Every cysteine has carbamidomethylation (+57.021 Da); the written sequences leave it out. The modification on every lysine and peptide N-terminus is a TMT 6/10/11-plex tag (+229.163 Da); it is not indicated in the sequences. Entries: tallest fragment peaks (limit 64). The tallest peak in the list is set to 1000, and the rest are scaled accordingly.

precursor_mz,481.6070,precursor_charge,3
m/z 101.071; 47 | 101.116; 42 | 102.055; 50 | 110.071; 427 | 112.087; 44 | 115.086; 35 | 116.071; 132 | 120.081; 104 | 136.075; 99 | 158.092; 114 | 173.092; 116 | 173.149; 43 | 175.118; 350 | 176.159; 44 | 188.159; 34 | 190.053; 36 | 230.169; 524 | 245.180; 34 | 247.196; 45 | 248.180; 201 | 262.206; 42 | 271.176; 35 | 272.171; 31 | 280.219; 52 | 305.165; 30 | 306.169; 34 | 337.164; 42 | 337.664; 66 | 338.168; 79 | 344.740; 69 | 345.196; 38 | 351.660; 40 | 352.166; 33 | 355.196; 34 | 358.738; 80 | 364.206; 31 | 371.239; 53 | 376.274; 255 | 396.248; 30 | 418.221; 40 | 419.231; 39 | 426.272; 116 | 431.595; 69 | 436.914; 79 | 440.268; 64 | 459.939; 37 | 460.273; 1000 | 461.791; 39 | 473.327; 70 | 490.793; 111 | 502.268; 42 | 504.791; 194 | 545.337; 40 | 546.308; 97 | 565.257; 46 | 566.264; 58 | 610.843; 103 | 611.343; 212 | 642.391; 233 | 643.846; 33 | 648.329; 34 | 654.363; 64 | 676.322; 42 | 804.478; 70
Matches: {"KEYEM[+15.9949]LR": 0.90}
Modified residues: oxidation on M5; Precursor error: -0.9 ppm; Explained intensity: 40%; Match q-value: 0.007; Residues whose order the peaks leave open: K1-E2, M5-L6
Peaks accounted for: prec-CH4SO+++ = 460.273, cleaved tag = 230.169, y1 = 175.118, b4++ = 504.791, y1-NH3 = 158.092, imm. Y = 136.075, b2++ = 358.738, b3++ = 440.268, y3-CH4SO = 371.239, imm. E = 102.055, imm. R-NH3 = 112.087, y2-NH3 = 271.176

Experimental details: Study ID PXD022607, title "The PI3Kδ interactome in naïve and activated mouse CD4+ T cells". Sample: Mus musculus. Experimental condition: material: CD4+ T cell blasts; extract: streptavidin affinity purification; mixed: p110δ-AviTag vs control pull-down, unstimulated vs TCR-stimulated. Protease: trypsin. Acquisition: HCD on Q Exactive Plus.